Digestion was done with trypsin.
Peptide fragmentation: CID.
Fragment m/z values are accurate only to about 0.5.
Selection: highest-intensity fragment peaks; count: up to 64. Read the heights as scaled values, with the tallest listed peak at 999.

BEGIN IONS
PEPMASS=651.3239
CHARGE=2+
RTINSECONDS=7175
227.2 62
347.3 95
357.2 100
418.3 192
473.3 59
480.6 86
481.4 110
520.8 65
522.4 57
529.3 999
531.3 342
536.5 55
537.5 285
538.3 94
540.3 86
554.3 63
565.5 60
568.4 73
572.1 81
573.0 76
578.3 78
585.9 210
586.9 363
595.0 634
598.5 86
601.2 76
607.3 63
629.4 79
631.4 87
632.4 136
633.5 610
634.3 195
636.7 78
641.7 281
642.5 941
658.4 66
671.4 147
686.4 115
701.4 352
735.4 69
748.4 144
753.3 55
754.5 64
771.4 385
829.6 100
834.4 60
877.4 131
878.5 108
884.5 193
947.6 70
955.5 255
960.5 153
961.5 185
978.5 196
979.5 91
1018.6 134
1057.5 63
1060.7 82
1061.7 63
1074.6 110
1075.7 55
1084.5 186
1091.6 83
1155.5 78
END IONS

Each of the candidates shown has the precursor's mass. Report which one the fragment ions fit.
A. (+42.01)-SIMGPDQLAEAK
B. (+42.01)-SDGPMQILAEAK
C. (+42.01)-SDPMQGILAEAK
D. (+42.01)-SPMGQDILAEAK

C
Matched b and y ions: 9 for A, 12 for B, 18 for C and 13 for D.

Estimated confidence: near certain, 99%
Peak labels: 227.2: b2-H2O, 347.3: y3, 418.3: y4, 473.3: b4, 529.3: y10(2+), 531.3: y5, 586.9: y11(2+), 601.2: b5, 642.5: parent-H2O(2+), 658.4: b6, 701.4: y7, 753.3: b7-H2O, 771.4: b7, 829.6: y8, 884.5: b8, 955.5: b9, 960.5: y9, 1057.5: y10, 1084.5: b10